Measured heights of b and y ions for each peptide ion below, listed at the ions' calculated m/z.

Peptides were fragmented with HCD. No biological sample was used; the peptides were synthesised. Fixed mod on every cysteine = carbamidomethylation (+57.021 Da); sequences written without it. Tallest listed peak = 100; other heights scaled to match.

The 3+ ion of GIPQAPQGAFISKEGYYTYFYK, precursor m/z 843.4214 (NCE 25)
147.113 ... 4 y1; 171.113 ... 9 b2; 268.166 ... 2 b3; 310.176 ... 7 y2; 457.245 ... 5 y3; 467.261 ... 11 b5; 620.308 ... 4 y4; 681.324 ... 5 y10++; 721.356 ... 5 y5; 724.840 ... 6 y11++
781.382 ... 42 y12++; 854.917 ... 4 y13++; 918.946 ... 4 y15++; 1031.501 ... 100 y17++; 1067.020 ... 52 y18++; 1104.504 ... 10 y8; 1131.049 ... 9 y19++; 1179.576 ... 36 y20++; 1233.546 ... 10 y9; 1448.673 ... 5 y11

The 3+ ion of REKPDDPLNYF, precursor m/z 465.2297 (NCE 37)
166.086 ... 100 y1; 286.151 ... 10 b2; 313.666 ... 15 b5++; 329.150 ... 9 y2; 371.180 ... 37 b6++; 414.246 ... 8 b3; 419.706 ... 39 b7++; 476.248 ... 19 b8++; 533.270 ... 7 b9++; 626.326 ... 26 b5
741.353 ... 53 b6; 1065.532 ... 4 b9

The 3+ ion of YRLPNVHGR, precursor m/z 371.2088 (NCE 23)
175.119 ... 4 y1; 185.103 ... 33 y3++; 232.140 ... 36 y2; 234.638 ... 14 y4++; 265.658 ... 3 b4++; 320.172 ... 8 b2; 322.679 ... 18 b5++; 340.185 ... 9 y6++; 369.199 ... 100 y3; 372.214 ... 5 b6++
396.727 ... 4 y7++; 433.256 ... 29 b3; 440.743 ... 5 b7++; 468.268 ... 17 y4; 474.778 ... 3 y8++; 582.311 ... 7 y5; 644.352 ... 73 b5; 679.363 ... 1 y6; 743.420 ... 22 b6

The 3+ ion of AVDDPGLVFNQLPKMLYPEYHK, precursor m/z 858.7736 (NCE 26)
147.113 ... 4 y1; 171.113 ... 33 b2; 286.140 ... 16 b3; 401.167 ... 22 b4; 498.219 ... 6 b5; 668.325 ... 15 b7; 673.330 ... 12 y5; 767.393 ... 8 b8; 830.929 ... 22 y13++; 836.394 ... 6 y6
904.464 ... 33 y14++; 953.998 ... 40 y15++; 1010.540 ... 7 y16++; 1028.505 ... 5 b10; 1039.051 ... 23 y17++; 1080.518 ... 7 y8; 1087.577 ... 100 y18++; 1145.090 ... 11 y19++; 1146.074 ... 5 b20++; 1202.604 ... 55 y20++
1305.666 ... 17 y10

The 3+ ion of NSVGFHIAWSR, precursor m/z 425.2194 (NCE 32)
175.119 ... 11 y1; 202.082 ... 11 b2; 224.619 ... 1 y3++; 262.151 ... 13 y2; 301.151 ... 3 b3; 316.679 ... 1 y5++; 385.209 ... 69 y6++; 448.230 ... 31 y3; 458.743 ... 10 y7++; 487.254 ... 57 y8++
519.267 ... 100 y4; 536.788 ... 12 y9++; 580.304 ... 7 y10++; 632.352 ... 68 y5; 769.410 ... 19 y6; 916.479 ... 2 y7; 973.500 ... 7 y8

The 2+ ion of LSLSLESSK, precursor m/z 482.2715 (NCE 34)
147.113 ... 18 y1; 201.123 ... 63 b2; 234.145 ... 11 y2; 314.207 ... 2 b3; 321.177 ... 42 y3; 382.213 ... 4 y7++; 401.239 ... 4 b4; 450.219 ... 27 y4; 563.304 ... 31 y5; 650.336 ... 100 y6
763.420 ... 77 y7; 850.452 ... 88 y8

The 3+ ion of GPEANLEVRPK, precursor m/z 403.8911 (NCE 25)
147.113 ... 2 y1; 155.081 ... 50 b2; 200.637 ... 1 y3++; 244.166 ... 12 y2; 250.171 ... 17 y4++; 284.124 ... 13 b3; 314.692 ... 4 y5++; 355.161 ... 5 b4; 371.235 ... 17 y6++; 400.267 ... 21 y3
428.256 ... 22 y7++; 463.775 ... 54 y8++; 469.204 ... 12 b5; 483.754 ... 2 b9++; 499.335 ... 82 y4; 528.296 ... 100 y9++; 532.280 ... 1 b10++; 576.822 ... 7 y10++; 582.288 ... 7 b6; 628.378 ... 62 y5
711.331 ... 1 b7; 741.462 ... 17 y6; 855.505 ... 9 y7; 926.542 ... 1 y8

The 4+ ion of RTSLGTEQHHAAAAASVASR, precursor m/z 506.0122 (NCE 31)
175.119 ... 14 y1; 216.632 ... 8 y4++; 258.150 ... 3 b5++; 260.148 ... 5 y5++; 262.151 ... 15 y2; 333.188 ... 100 y3; 345.188 ... 4 b3; 383.192 ... 4 b10+++; 406.871 ... 25 b11+++; 430.550 ... 44 b12+++
432.257 ... 46 y4; 454.229 ... 58 b13+++; 477.908 ... 14 b14+++; 505.754 ... 57 b9++; 515.294 ... 5 b5; 519.289 ... 86 y5; 530.597 ... 3 b16+++; 574.284 ... 42 b10++; 590.326 ... 39 y6; 609.802 ... 44 b11++
645.321 ... 70 b12++; 661.363 ... 11 y7; 680.839 ... 95 b13++; 703.350 ... 4 y14++; 716.358 ... 74 b14++; 732.400 ... 7 y8; 745.384 ... 6 b7; 751.877 ... 28 b15++; 795.393 ... 10 b16++; 873.442 ... 6 b8
1010.501 ... 14 b9

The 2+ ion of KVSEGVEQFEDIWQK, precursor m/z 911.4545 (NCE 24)
147.113 ... 32 y1; 228.171 ... 33 b2; 275.171 ... 59 y2; 315.203 ... 12 b3; 444.245 ... 45 b4; 461.251 ... 100 y3; 501.267 ... 9 b5; 574.335 ... 95 y4; 600.335 ... 49 b6; 624.791 ... 15 b11++
681.333 ... 10 b12++; 689.362 ... 35 y5; 729.378 ... 43 b7; 774.372 ... 19 b13++; 797.873 ... 30 y13++; 818.404 ... 30 y6; 838.402 ... 27 b14++; 847.407 ... 26 y14++; 857.436 ... 32 b8; 965.473 ... 46 y7
1004.505 ... 21 b9; 1093.531 ... 47 y8; 1133.547 ... 32 b10; 1222.574 ... 80 y9; 1248.574 ... 93 b11; 1321.642 ... 16 y10; 1361.658 ... 100 b12; 1378.664 ... 52 y11; 1507.706 ... 15 y12; 1547.738 ... 66 b13
1594.738 ... 83 y13; 1675.796 ... 27 b14; 1693.807 ... 21 y14

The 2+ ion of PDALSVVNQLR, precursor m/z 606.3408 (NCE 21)
175.119 ... 14 y1; 213.087 ... 35 b2; 284.124 ... 58 b3; 288.203 ... 8 y2; 397.208 ... 62 b4; 416.262 ... 10 y3; 484.240 ... 21 b5; 530.305 ... 32 y4; 557.814 ... 4 y10++; 583.309 ... 27 b6
629.373 ... 61 y5; 682.377 ... 16 b7; 728.441 ... 32 y6; 796.420 ... 11 b8; 815.473 ... 100 y7; 928.557 ... 20 y8; 999.595 ... 20 y9; 1114.621 ... 11 y10

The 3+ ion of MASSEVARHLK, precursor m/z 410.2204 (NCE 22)
147.113 ... 2 y1; 203.085 ... 9 b2; 260.197 ... 1 y2; 290.117 ... 1 b3; 362.235 ... 1 y6++; 397.256 ... 1 y3; 426.756 ... 1 y7++; 470.272 ... 4 y8++; 506.192 ... 1 b5; 513.788 ... 76 y9++
541.774 ... 1 b10++; 549.307 ... 100 y10++; 553.357 ... 1 y4; 624.394 ... 1 y5; 723.462 ... 1 y6; 852.505 ... 1 y7; 939.537 ... 1 y8

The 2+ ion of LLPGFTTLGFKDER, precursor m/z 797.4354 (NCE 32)
175.119 ... 6 y1; 227.175 ... 5 b2; 304.162 ... 47 y2; 419.188 ... 3 y3; 432.732 ... 1 y7++; 483.256 ... 1 y8++; 528.318 ... 1 b5; 533.780 ... 4 y9++; 547.283 ... 4 y4; 607.314 ... 6 y10++
635.825 ... 7 y11++; 684.351 ... 100 y12++; 694.352 ... 5 y5; 730.413 ... 1 b7; 740.893 ... 5 y13++; 751.373 ... 29 y6; 864.457 ... 14 y7; 965.505 ... 15 y8; 1066.553 ... 17 y9; 1213.621 ... 5 y10
1270.643 ... 8 y11; 1290.709 ... 1 b12; 1367.695 ... 20 y12